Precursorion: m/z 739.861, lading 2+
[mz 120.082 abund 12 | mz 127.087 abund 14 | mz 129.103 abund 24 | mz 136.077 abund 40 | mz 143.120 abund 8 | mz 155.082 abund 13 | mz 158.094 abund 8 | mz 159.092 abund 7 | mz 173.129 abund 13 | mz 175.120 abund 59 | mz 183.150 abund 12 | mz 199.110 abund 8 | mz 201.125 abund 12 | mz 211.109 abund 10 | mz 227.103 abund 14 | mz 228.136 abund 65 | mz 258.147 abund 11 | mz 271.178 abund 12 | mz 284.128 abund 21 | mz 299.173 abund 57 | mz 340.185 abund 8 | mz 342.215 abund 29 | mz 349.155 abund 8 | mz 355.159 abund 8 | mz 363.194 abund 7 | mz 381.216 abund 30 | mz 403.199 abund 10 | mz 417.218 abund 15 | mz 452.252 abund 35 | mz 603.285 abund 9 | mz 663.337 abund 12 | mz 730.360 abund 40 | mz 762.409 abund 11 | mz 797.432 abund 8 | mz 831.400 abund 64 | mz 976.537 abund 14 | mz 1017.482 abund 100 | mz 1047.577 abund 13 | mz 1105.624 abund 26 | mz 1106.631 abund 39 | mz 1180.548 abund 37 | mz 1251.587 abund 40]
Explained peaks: {"y8": 1017.482, "b2": 228.136, "y7": 831.400, "y1": 175.120, "b3": 299.173, "y10": 1251.587, "y6": 730.360, "imm Y": 136.077, "y9": 1180.548, "imm F": 120.082, "a3": 271.178, "b2-NH3": 211.109, "internal NAY": 349.155, "y1-NH3": 158.094, "imm W": 159.092}
ID: INAYWTGYFTSR - 99%
Modified residues: none | Formula: C70H95N17O19 | Calculated mass: 1477.6990 Da | Bonds covered: 6 of 11 | Residues the ladder does not order: I1-N2, G7-S11

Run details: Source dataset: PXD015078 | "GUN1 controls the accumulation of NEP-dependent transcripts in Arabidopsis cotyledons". This sample is of Arabidopsis thaliana origin. Sample details: strain: Col-0; genotype: wild type; material: seedlings (cotyledons); treatment: none (no lincomycin); time: 6 days after sowing; extract: soluble protein fraction. Digestion: trypsin. The peptides were measured on Q Exactive.